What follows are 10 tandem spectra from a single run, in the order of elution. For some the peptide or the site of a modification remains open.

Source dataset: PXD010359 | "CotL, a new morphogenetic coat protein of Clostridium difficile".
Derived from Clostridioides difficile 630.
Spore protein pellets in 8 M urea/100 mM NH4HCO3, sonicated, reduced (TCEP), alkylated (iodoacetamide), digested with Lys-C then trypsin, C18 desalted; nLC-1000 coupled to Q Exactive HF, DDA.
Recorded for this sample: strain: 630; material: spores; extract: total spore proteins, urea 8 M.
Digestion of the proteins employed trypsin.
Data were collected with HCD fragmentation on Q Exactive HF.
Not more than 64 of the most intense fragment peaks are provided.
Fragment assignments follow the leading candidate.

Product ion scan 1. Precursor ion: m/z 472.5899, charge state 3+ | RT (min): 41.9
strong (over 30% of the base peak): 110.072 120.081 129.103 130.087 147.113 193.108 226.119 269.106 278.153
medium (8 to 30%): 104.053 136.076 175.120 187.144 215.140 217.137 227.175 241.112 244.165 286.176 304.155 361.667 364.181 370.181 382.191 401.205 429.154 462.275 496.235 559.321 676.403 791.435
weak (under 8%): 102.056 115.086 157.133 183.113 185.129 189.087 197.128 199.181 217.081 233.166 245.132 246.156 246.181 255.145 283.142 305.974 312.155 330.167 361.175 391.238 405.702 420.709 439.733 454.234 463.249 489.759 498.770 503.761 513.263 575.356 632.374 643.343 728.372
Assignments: 147.113 is y1+ +K; 278.153 is y2+ +M; 391.238 is y3+ +I; 462.275 is y4+ +A; 575.356 is y5+ +L; 676.403 is y6+ +T; 791.435 is y7+ +D; 269.106 is b2+ +HM; 382.191 is b3+ +I; 496.235 is b4+ +N; 370.181 is b6++ +KD; 420.709 is b7++ +T; 129.103 is y1-H2O+; 130.087 is y1-NH3+; 364.181 is b3-H2O+; 304.155 is b5-NH3++; 361.175 is b6-H2O++; 361.667 is b6-NH3++; 503.761 is b9-H2O++; 241.112 is a2+; 157.133 is int LA-CO; 185.129 is int LA; 187.144 is int TL-CO; 189.087 is int DT-CO; 197.128 is int TL-H2O; 215.140 is int TL; 217.081 is int DT; 217.137 is int MI-CO; 245.132 is int MI; 286.176 is int TLA; 312.155 is int DTL-H2O; 330.167 is int DTL; 401.205 is int DTLA; 104.053 is immonium M; 110.072 is immonium H
Candidate: HMINKDTLAIMK selected as M+1
Confidence: very high
Modifications: none; Elemental formula: C61H107N17O17S2

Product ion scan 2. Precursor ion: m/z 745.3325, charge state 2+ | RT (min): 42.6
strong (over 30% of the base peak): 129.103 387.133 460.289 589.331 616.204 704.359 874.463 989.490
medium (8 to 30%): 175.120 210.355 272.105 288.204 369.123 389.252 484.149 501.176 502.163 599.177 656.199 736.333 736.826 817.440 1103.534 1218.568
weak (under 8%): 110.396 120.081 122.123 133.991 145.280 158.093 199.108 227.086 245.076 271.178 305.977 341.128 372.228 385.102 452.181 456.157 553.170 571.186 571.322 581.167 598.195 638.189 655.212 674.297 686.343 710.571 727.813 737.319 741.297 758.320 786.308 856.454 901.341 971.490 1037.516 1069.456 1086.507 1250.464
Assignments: 175.120 is y1+ +R; 288.204 is y2+ +L; 389.252 is y3+ +T; 460.289 is y4+ +A; 589.331 is y5+ +E; 704.359 is y6+ +D; 817.440 is y7+ +L; 874.463 is y8+ +G; 989.490 is y9+ +D; 1103.534 is y10+ +N; 1218.568 is y11+ +D; 272.105 is b2+ +C[+39.9949]K; 387.133 is b3+ +D; 501.176 is b4+ +N; 616.204 is b5+ +D; 786.308 is b7+ +GL; 901.341 is b8+ +D; 158.093 is y1-NH3+; 271.178 is y2-NH3+; 372.228 is y3-NH3+; 571.322 is y5-H2O+; 686.343 is y6-H2O+; 856.454 is y8-H2O+; 971.490 is y9-H2O+; 1086.507 is y10-NH3+; 369.123 is b3-H2O+; 484.149 is b4-NH3+; 598.195 is b5-H2O+; 599.177 is b5-NH3+; 655.212 is b6-H2O+; 656.199 is b6-NH3+; 758.320 is a7+; 736.333 is precursor-H2O++; 736.826 is precursor-NH3++; 245.076 is int DE
Candidate: C[+39.9949]KDNDGLDEATLR
Confidence: moderate

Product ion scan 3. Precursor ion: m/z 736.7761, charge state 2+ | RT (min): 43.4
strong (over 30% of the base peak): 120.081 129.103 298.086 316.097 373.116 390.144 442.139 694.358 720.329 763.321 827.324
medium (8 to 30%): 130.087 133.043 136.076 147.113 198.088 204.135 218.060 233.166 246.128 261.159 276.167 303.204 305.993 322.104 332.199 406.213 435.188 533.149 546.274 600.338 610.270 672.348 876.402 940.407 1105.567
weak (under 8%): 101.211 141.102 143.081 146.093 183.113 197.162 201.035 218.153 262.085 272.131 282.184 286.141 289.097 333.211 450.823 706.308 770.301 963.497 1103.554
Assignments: 147.113 is y1+ +K; 406.213 is y3+ +C[+57.0215]V; 610.270 is y5+ +GM[+15.9949]; 770.301 is y6+ +C[+57.0215]; 827.324 is y7+ +G; 940.407 is y8+ +I; 316.097 is b3+ +C[+39.9949]TA; 373.116 is b4+ +G; 533.149 is b5+ +C[+57.0215]; 129.103 is y1-H2O+; 130.087 is y1-NH3+; 546.274 is y5-CH4SO+; 763.321 is y7-CH4SO+; 298.086 is b3-H2O+; 289.097 is int AGC[+57.0215]; 390.144 is int TAGC[+57.0215]; 133.043 is immonium C(cam)
Candidate: C[+39.9949]TAGC[+57.0215]IGC[+57.0215]GM[+15.9949]C[+57.0215]VK
Confidence: moderate

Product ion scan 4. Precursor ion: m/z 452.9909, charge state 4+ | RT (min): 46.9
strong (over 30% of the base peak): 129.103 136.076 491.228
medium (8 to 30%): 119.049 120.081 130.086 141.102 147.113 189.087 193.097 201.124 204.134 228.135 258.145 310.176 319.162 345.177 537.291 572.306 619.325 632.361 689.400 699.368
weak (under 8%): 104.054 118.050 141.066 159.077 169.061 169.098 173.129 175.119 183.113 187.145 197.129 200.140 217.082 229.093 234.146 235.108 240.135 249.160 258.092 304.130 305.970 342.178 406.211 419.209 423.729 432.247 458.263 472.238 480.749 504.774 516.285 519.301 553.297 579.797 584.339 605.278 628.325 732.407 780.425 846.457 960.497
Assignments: 147.113 is y1+ +K; 234.146 is y2+ +S; 491.228 is y4+ +PC[+57.0215]; 619.325 is y5+ +K; 732.407 is y6+ +L; 846.457 is y7+ +N; 423.729 is y7++; 960.497 is y8+ +N; 480.749 is y8++; 537.291 is y9++ +L; 258.145 is b2+ +KE; 345.177 is b3+ +S; 458.263 is b4+ +L; 572.306 is b6+ +GG; 129.103 is y1-H2O+; 130.086 is y1-NH3+; 472.238 is y8-NH3++; 240.135 is b2-H2O+; 699.368 is b13-NH3++; 173.129 is int SL-CO; 183.113 is int SL-H2O; 189.087 is int ES-CO; 200.140 is int LN-CO; 201.124 is int SL; 217.082 is int ES; 228.135 is int LN; 229.093 is int NN; 258.092 is int PC[+57.0215]; 342.178 is int LNN; 136.076 is immonium Y
Candidate: KESLGGYLNNLKPC[+57.0215]SK selected as M+1
Confidence: very high
Modifications: carbamidomethylation on C14; Elemental formula: C78H130N22O25S; Protein's organism: Clostridioides difficile

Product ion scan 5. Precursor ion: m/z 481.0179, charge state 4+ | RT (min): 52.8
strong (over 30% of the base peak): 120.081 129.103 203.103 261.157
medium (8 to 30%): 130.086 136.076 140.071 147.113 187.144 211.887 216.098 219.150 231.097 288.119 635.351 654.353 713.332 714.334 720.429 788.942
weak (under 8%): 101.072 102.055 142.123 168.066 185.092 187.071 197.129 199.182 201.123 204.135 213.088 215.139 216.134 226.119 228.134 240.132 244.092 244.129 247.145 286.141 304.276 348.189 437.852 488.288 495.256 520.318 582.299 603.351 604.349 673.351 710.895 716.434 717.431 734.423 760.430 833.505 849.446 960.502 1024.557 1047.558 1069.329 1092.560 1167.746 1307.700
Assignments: 147.113 is y1+ +K; 261.157 is y2+ +N; 488.288 is y4+ +NI; 635.351 is y5+ +F; 734.423 is y6+ +V; 849.446 is y7+ +D; 1092.560 is y9+ +DK; 1307.700 is y11+ +SK; 654.353 is y11++; 710.895 is y12++ +L; 760.430 is y13++ +V; 788.942 is y14++ +G; 215.139 is b2+ +IT; 129.103 is y1-H2O+; 130.086 is y1-NH3+; 244.129 is y2-NH3+; 197.129 is b2-H2O+; 187.144 is a2+; 286.141 is int EGV; 288.119 is int TEG; 102.055 is immonium E; 120.081 is immonium F
Candidate: ITEGVLSKDKDVFNINK selected as M+1
Confidence: very high
Modifications: none; Elemental formula: C85H142N22O28; Protein's organism: Clostridioides difficile

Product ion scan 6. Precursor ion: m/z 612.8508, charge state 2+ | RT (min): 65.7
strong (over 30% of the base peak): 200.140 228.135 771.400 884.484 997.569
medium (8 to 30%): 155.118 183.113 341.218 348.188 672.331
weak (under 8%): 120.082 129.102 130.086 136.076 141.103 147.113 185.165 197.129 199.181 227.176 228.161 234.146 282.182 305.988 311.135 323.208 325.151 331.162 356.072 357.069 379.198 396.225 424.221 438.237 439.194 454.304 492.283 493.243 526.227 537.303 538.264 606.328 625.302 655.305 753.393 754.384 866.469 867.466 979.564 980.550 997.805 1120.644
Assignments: 147.113 is y1+ +K; 234.146 is y2+ +S; 348.188 is y3+ +N; 672.331 is y7+; 771.400 is y8+ +V; 884.484 is y9+ +L; 997.569 is y10+ +I; 228.135 is b2+ +NI; 341.218 is b3+ +I; 454.304 is b4+ +L; 129.102 is y1-H2O+; 130.086 is y1-NH3+; 331.162 is y3-NH3+; 655.305 is y7-NH3+; 753.393 is y8-H2O+; 866.469 is y9-H2O+; 867.466 is y9-NH3+; 979.564 is y10-H2O+; 980.550 is y10-NH3+; 323.208 is b3-H2O+; 200.140 is a2+; 199.181 is int II-CO; 227.176 is int II; 311.135 is int VN[-17.0265]GG; 325.151 is int N[-17.0265]GGL
Candidate: NIILVN[-17.0265]GGLNSK
Confidence: moderate

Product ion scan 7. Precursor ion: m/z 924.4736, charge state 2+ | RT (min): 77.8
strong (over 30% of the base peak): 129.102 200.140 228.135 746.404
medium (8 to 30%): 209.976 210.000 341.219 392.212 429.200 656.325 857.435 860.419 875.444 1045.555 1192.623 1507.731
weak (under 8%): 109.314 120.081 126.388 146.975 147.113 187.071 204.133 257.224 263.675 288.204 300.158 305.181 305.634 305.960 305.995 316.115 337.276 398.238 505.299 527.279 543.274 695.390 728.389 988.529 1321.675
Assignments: 147.113 is y1+ +K; 204.133 is y2+ +G; 305.181 is y3+ +T; 392.212 is y4+ +S; 505.299 is y5+ +I; 746.404 is y8+ +PGS; 875.444 is y9+ +E; 988.529 is y10+ +L; 1045.555 is y11+ +G; 1192.623 is y12+ +F; 1321.675 is y13+ +E; 1507.731 is y15+ +GE; 228.135 is b2+ +[+57.0215]-VA; 341.219 is b3+ +I; 398.238 is b4+ +G; 527.279 is b5+ +E; 656.325 is b6+ +E; 860.419 is b8+ +FG; 728.389 is y8-H2O+; 857.435 is y9-H2O+; 129.102 is a1+; 200.140 is a2+; 187.071 is int GE; 300.158 is int IGE; 316.115 is int GEE; 429.200 is int IGEE; 543.274 is int PGSIST; 120.081 is immonium F
Candidate: [+57.0215]-VAIGEEFGLEPGSISTGK
Confidence: moderate

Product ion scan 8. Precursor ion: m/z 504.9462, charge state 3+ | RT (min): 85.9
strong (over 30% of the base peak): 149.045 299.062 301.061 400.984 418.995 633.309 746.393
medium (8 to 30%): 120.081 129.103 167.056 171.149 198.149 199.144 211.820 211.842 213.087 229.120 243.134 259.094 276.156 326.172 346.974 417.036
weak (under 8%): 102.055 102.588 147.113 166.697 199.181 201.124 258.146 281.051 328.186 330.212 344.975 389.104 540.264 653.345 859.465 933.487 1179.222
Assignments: 147.113 is y1+ +K; 276.156 is y2+ +E; 633.309 is y5+ +EEV; 746.393 is y6+ +I; 859.465 is y7+ +L; 199.144 is b2+ +VV; 328.186 is b3+ +E; 540.264 is b5+ +PD; 653.345 is b6+ +I; 129.103 is y1-H2O+; 258.146 is y2-H2O+; 171.149 is a2+; 326.172 is int VEP; 102.055 is immonium E
Candidate: VVEPDILIEEVEK selected as M+1
Confidence: very high
Modifications: none; Elemental formula: C68H114N14O24; Protein's organism: Clostridioides difficile

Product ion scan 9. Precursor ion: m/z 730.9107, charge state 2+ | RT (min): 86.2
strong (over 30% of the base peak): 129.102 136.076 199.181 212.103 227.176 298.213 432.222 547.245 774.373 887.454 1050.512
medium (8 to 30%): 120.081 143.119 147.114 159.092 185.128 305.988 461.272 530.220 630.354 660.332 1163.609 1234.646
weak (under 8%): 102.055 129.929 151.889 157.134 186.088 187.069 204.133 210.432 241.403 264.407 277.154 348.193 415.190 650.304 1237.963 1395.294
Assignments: 147.114 is y1+ +K; 432.222 is y4+ +GNN; 547.245 is y5+ +N[+0.9840]; 660.332 is y6+ +L; 774.373 is y7+ +N; 887.454 is y8+ +L; 1050.512 is y9+ +Y; 1163.609 is y10+ +L; 1234.646 is y11+ +A; 227.176 is b2+ +LL; 298.213 is b3+ +A; 129.102 is y1-H2O+; 415.190 is y4-NH3+; 530.220 is y5-NH3+; 199.181 is a2+; 157.134 is int LA-CO; 185.128 is int LA; 277.154 is int LY; 348.193 is int ALY; 136.076 is immonium Y
Candidate: LLALYLNLN[+0.9840]GNNK
Confidence: very high
Modifications: deamidation on N9; Elemental formula: C66H109N17O20; Protein's organism: Clostridioides difficile

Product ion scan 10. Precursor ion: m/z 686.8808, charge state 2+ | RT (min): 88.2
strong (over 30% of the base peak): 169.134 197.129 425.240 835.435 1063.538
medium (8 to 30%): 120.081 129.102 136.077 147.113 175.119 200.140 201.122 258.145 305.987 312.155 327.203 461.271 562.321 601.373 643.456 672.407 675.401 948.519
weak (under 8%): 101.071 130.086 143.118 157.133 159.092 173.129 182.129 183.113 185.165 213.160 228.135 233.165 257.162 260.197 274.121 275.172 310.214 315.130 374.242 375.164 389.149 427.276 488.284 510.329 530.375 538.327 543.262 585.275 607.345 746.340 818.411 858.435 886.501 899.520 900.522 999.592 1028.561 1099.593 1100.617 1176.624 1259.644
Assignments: 147.113 is y1+ +K; 275.172 is y2+ +Q; 374.242 is y3+ +V; 461.271 is y4+ +S; 562.321 is y5+ +T; 675.401 is y6+ +I; 835.435 is y7+ +C[+57.0215]; 948.519 is y8+ +I; 1063.538 is y9+ +D; 1176.624 is y10+ +I; 197.129 is b2+ +[+26.0157]-IG; 310.214 is b3+ +I; 425.240 is b4+ +D; 538.327 is b5+ +I; 129.102 is y1-H2O+; 130.086 is y1-NH3+; 257.162 is y2-H2O+; 258.145 is y2-NH3+; 818.411 is y7-NH3+; 169.134 is a2+; 510.329 is a5+; 200.140 is int VQ-CO; 228.135 is int VQ; 274.121 is int IC[+57.0215]; 389.149 is int DIC[+57.0215]; 101.071 is immonium Q
Candidate: [+26.0157]-IGIDIC[+57.0215]ITSVQK
Confidence: high
Modifications: an acetaldehyde adduct on the N-terminus and carbamidomethylation on C6; Protein's organism: Clostridioides difficile